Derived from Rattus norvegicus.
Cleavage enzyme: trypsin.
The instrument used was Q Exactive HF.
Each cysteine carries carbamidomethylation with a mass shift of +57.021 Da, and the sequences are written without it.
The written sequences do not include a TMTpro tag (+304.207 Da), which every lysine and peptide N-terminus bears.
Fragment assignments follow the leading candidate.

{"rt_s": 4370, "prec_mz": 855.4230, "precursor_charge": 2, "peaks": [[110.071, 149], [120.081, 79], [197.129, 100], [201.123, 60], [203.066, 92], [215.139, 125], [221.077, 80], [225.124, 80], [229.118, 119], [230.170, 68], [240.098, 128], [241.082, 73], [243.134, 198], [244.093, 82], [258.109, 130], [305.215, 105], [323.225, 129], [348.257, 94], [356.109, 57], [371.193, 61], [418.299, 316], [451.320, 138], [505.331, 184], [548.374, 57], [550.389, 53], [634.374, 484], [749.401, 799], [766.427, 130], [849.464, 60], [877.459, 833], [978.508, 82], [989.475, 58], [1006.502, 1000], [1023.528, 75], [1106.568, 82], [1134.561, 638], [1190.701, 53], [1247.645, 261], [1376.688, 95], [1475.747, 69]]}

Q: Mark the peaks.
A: 201.123 -> int LD-28 | 203.066 -> y2-18 | 215.139 -> int LE-28 | 221.077 -> y2 | 225.124 -> int LE-18 | 229.118 -> int LD | 240.098 -> int QE-18 | 243.134 -> int LE | 244.093 -> int DQ | 258.109 -> int QE | 305.215 -> cleaved tag | 371.193 -> int EQL | 418.299 -> b1 | 505.331 -> b2 | 634.374 -> b3 | 749.401 -> b4 | 849.464 -> a5 | 877.459 -> b5 | 978.508 -> a6 | 989.475 -> b6-17 | 1006.502 -> b6 | 1106.568 -> a7 | 1134.561 -> b7 | 1247.645 -> b8 | 1376.688 -> b9

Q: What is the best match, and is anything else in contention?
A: LSEDQEQLELDS, 0.99

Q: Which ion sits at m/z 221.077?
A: The ion y2 gives the peak at m/z 221.077; it corresponds to the last 2 residues (DS), charge 1+.